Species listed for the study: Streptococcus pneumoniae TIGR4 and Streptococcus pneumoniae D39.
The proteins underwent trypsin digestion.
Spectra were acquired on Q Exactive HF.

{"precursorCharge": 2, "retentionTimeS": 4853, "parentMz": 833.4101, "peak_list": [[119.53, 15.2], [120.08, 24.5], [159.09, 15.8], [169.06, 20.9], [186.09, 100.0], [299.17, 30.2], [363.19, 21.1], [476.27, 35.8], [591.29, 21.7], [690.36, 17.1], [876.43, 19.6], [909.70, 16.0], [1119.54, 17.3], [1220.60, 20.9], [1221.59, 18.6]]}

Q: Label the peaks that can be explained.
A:
ion	m/z
F immonium	120.08
W immonium	159.09
b(2)-NH3	169.06
b(2)	186.09
b(3)	299.17
y(3)	363.19
y(4)	476.27
y(5)	591.29
y(6)	690.36
y(8)	876.43
y(10)	1119.54
y(11)	1220.60

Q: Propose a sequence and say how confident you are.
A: ANLFTGWADVDLSEK [high]

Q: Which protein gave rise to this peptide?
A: 2,3-bisphosphoglycerate-dependent phosphoglycerate mutase (gpmA, Q04JB4, Streptococcus pneumoniae), residues 17 to 31.